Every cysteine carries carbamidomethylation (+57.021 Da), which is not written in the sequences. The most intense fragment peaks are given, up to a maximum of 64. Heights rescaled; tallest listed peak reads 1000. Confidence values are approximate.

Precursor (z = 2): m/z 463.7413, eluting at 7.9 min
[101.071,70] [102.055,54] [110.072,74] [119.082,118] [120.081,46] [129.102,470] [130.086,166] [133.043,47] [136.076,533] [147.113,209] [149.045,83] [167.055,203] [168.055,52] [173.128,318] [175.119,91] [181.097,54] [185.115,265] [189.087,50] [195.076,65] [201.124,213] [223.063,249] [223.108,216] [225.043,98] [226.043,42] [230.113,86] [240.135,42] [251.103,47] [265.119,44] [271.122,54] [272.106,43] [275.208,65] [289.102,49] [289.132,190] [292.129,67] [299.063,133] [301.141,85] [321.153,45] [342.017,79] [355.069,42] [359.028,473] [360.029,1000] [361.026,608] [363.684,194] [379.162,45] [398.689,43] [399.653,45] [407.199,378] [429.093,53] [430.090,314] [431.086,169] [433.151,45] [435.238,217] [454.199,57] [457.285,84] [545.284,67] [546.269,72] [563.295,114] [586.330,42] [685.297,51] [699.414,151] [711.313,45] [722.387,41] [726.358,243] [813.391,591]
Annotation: 147.11 -> y1 +K; 275.21 -> y2 +K; 435.24 -> y3 +C; 563.30 -> y4 +Q; 726.36 -> y5 +Y; 363.68 -> y5^2; 813.39 -> y6 +S; 407.20 -> y6^2; 201.12 -> b2 +IS; 129.10 -> y1-H2O; 130.09 -> y1-NH3; 545.28 -> y4-H2O; 546.27 -> y4-NH3; 398.69 -> y6-NH3^2; 173.13 -> a2; 379.16 -> internal SYQ; 101.07 -> Imm-Q; 133.04 -> Imm-C(cam); 136.08 -> Imm-Y
Best match: ISYQCKK
P(correct): 99%
Mods: only the fixed ones | Monoisotopic mass: 925.4691 Da | Precursor mass error: -1.2 ppm | Share of listed intensity explained: 41% | Protein: Complement factor H (cfhl5, A0ABM3CBB4) | Residues: 81-87

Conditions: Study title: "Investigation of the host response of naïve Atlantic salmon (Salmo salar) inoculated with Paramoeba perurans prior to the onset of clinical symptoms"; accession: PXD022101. Sample organism: Salmo salar. Sample details: material: blood serum. The digest was prepared with trypsin. Fragment spectra were generated by HCD and measured on Q Exactive.